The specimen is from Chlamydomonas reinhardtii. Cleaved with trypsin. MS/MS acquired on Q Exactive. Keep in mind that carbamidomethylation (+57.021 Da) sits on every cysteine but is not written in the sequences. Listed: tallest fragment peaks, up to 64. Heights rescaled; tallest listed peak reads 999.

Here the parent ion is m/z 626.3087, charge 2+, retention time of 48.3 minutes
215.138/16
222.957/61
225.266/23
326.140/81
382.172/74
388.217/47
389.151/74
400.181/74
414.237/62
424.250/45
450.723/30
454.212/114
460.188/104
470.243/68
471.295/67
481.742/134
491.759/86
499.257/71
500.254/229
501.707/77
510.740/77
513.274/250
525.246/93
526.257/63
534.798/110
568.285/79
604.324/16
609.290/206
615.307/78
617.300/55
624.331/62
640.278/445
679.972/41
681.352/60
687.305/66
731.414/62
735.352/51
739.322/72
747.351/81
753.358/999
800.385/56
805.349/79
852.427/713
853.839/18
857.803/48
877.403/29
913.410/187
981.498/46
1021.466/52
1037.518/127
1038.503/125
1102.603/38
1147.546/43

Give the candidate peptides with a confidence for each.
  DVGQVLDACFK | very strong

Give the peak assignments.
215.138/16 unassigned
222.957/61 unassigned
225.266/23 unassigned
326.140/81 unassigned
382.172/74 b4-H2O
388.217/47 unassigned
389.151/74 unassigned
400.181/74 b4
414.237/62 unassigned
424.250/45 unassigned
450.723/30 unassigned
454.212/114 y3
460.188/104 int(LDAC)
470.243/68 unassigned
471.295/67 unassigned
481.742/134 y8-H2O++
491.759/86 unassigned
499.257/71 b5
500.254/229 unassigned
501.707/77 unassigned
510.740/77 y9-NH3++
513.274/250 unassigned
525.246/93 y4
526.257/63 unassigned
534.798/110 unassigned
568.285/79 unassigned
604.324/16 unassigned
609.290/206 unassigned
615.307/78 unassigned
617.300/55 prec-H2O++
624.331/62 unassigned
640.278/445 y5
679.972/41 unassigned
681.352/60 unassigned
687.305/66 unassigned
731.414/62 unassigned
735.352/51 y6-H2O
739.322/72 unassigned
747.351/81 unassigned
753.358/999 y6
800.385/56 unassigned
805.349/79 unassigned
852.427/713 y7
853.839/18 unassigned
857.803/48 unassigned
877.403/29 unassigned
913.410/187 unassigned
981.498/46 unassigned
1021.466/52 unassigned
1037.518/127 y9
1038.503/125 unassigned
1102.603/38 unassigned
1147.546/43 unassigned

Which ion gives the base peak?
The annotation at m/z 753.358 is y6, which stands for the last 6 residues (LDACFK), charge 1+.